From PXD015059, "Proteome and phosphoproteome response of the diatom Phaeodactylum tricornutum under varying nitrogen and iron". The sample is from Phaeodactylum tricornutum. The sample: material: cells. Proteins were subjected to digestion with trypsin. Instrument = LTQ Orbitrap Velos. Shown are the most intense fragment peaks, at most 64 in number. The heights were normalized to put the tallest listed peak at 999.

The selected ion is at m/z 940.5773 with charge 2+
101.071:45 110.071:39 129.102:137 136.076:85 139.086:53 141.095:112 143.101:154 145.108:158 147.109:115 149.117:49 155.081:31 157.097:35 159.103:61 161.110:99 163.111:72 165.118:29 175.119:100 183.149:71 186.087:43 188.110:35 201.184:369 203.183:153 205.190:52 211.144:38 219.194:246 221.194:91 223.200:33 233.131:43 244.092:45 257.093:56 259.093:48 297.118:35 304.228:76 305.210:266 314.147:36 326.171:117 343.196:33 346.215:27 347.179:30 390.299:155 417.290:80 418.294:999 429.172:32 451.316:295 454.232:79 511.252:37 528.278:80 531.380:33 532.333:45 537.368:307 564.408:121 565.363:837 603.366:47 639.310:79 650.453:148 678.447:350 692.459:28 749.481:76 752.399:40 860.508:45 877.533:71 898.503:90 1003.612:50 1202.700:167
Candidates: {"[iTRAQ8plex]-LFIPLDQGQLK[iTRAQ8plex]": "99%"}
Molecular formula: C74[13C]14H146N20[15N]2O22; Calculated monoisotopic mass: 1879.1392 Da; Precursor mass error: +0.4 ppm; Bond coverage: 7 of 10; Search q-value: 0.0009; Protein: Uncharacterized protein (PHATRDRAFT_43302, B7FRT1); Protein positions: 308-318; Residues whose order the peaks leave open: P4-D6, Q9-L10
Ion assignments:
101.071 45 imm. Q
110.071 39 none
129.102 137 none
136.076 85 none
139.086 53 none
141.095 112 none
143.101 154 none
145.108 158 none
147.109 115 none
149.117 49 none
155.081 31 none
157.097 35 none
159.103 61 none
161.110 99 none
163.111 72 none
165.118 29 none
175.119 100 none
183.149 71 internal IP-CO
186.087 43 internal QG
188.110 35 none
201.184 369 none
203.183 153 none
205.190 52 none
211.144 38 internal IP
219.194 246 none
221.194 91 none
223.200 33 none
233.131 43 none
244.092 45 internal DQ
257.093 56 none
259.093 48 none
297.118 35 none
304.228 76 none
305.210 266 tag ion
314.147 36 internal QGQ
326.171 117 internal PLD
343.196 33 none
346.215 27 none
347.179 30 none
390.299 155 a1
417.290 80 none
418.294 999 b1
429.172 32 internal DQGQ
451.316 295 y1
454.232 79 none
511.252 37 internal PLDQG
528.278 80 none
531.380 33 none
532.333 45 none
537.368 307 a2
564.408 121 none
565.363 837 b2
603.366 47 none
639.310 79 internal PLDQGQ
650.453 148 a3
678.447 350 b3
692.459 28 y3
749.481 76 y4
752.399 40 none
860.508 45 y5-NH3
877.533 71 y5
898.503 90 none
1003.612 50 b6
1202.700 167 y8